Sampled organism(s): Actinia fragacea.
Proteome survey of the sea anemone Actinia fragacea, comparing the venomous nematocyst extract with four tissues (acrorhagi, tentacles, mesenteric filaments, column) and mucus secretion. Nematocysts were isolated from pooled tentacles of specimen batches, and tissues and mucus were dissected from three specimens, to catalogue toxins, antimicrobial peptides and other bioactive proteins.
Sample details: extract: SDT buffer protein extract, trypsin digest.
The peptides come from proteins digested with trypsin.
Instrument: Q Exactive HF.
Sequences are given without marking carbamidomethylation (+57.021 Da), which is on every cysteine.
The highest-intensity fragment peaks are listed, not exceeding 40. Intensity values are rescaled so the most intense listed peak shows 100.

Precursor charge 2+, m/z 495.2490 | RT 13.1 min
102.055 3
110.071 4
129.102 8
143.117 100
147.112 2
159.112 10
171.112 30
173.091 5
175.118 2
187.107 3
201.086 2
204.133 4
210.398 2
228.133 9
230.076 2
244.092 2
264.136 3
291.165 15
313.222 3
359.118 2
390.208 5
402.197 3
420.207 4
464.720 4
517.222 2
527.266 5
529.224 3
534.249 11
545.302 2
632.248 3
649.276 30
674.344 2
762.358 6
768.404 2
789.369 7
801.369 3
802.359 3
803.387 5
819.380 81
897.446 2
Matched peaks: a2 (143.117) | y8 (819.380) | b2 (171.112) | y6 (649.276) | y3 (291.165) | y5 (534.249) | b3 (228.133) | y1-H2O (129.102) | y7 (762.358) | y4 (420.207) | y2 (204.133) | y8-H2O (801.369) | y8-NH3 (802.359) | y4-H2O (402.197) | y2-NH3 (187.107) | y6-NH3 (632.248) | E immonium (102.055) | y1 (147.112) | DN internal (230.076) | DNE internal (359.118) | NE internal (244.092) | y5-NH3 (517.222)
First choice: AVGIDNESGK
Estimated probability: 99%
Elemental formula: C40H68N12O17; Precursor mass error: +0.9 ppm; Matched intensity: 83%; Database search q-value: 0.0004; Protein match: DELTA-actitoxin-Afr1a (B9W5G6); Residues: 34-43; Specificity: one end was not made by the enzyme; Order taken from the database: A1-V2